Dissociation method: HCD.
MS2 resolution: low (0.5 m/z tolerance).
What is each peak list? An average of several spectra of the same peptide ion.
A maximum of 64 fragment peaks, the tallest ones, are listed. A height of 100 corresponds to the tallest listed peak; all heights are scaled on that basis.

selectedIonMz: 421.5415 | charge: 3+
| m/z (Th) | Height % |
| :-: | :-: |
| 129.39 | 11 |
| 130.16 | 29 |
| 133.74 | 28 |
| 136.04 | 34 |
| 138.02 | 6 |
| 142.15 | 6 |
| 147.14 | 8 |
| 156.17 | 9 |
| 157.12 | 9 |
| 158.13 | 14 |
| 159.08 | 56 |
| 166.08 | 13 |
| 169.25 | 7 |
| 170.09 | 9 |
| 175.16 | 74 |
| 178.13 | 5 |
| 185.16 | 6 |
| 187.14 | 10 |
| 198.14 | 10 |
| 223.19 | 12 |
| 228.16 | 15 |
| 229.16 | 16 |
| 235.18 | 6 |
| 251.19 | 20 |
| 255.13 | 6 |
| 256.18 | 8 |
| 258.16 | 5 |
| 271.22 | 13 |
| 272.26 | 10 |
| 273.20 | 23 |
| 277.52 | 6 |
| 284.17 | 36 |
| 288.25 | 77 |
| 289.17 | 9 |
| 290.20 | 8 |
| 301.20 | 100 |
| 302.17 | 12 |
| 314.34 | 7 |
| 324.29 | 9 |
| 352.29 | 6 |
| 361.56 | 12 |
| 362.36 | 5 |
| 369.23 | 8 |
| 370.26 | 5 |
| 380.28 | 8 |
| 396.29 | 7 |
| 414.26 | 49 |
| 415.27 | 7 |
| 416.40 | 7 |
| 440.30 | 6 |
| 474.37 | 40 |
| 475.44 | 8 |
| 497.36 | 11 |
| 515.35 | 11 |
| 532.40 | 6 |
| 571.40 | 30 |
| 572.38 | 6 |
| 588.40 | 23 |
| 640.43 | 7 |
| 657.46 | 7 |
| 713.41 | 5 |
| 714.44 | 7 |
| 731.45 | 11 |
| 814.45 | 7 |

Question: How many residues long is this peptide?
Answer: Residue count: 9.

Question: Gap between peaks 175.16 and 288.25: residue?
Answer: The spacing of 113.09 matches leucine or isoleucine (L/I), whose residue mass is 113.08.

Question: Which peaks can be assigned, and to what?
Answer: 136.04 (Y immonium), 157.12 (y_1-H2O), 158.13 (y_1-NH3), 159.08 (W immonium), 175.16 (y_1), 258.16 (b_4^2), 271.22 (y_2-NH3), 273.20 (a_2), 288.25 (y_2), 301.20 (b_2), 396.29 (b_3-H2O), 414.26 (b_3), 415.27 (b_3 M+1), 474.37 (y_3), 475.44 (y_3 M+1), 497.36 (b_4-H2O), 515.35 (b_4), 588.40 (y_4)

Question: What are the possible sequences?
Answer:
- YHLTC[Carbamidomethyl]NWLR - very strong, 99%

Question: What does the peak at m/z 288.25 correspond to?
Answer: The peak at m/z 288.25 is y_2: the last 2 residues (LR), charge 1+.